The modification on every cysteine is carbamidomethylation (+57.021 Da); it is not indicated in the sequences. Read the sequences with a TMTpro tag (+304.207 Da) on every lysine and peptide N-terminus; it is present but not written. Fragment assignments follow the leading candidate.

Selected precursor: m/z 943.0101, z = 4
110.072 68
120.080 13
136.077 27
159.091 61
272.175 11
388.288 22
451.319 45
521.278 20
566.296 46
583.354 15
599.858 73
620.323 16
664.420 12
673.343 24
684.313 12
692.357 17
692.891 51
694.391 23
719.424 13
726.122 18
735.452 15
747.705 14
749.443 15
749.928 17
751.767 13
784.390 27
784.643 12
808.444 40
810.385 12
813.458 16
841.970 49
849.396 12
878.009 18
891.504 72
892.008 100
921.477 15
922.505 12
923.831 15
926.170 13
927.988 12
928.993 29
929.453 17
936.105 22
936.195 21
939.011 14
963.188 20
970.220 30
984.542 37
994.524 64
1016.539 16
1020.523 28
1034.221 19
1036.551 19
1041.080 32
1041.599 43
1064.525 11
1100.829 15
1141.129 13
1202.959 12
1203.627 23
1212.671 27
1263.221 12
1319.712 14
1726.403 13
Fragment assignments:
- y1 +K, 451.319
- y4 +NNE, 808.444
- y5 +W, 994.524
- y6^2+ +H, 566.296
- y8^2+ +VD, 673.343
- b8^2+, 599.858
- b10^2+ +GE, 692.891
- b12^2+ +IQ, 813.458
- b13^2+ +G, 841.970
- b14^2+ +V, 891.504
- b15^2+ +W, 984.542
- b16^2+ +L, 1041.080
- b19^2+ +LTE, 1212.671
- b21^2+ +VD, 1319.712
- imm(H), 110.072
- imm(W), 159.091
- b14^2+ iso1, 892.008
Matches:
#1 VVVRPVEDGEIQGVWLLTEVDHWNNEK (near certain)
Precursor error: -0.5 ppm | Backbone bonds with an ion: 12 of 26 | Species: Homo sapiens | Precursor neutral mass: 3768.011 Da

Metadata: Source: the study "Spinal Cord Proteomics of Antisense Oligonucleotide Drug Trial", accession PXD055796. Sampled organism(s): Homo sapiens. The sample: run type: fraction series; material: spinal cord tissue; extract: high-pH reversed-phase peptide fraction; fraction: 87. Cleaved with trypsin. The fragmentation method was HCD, and the measurements were made on Orbitrap Astral.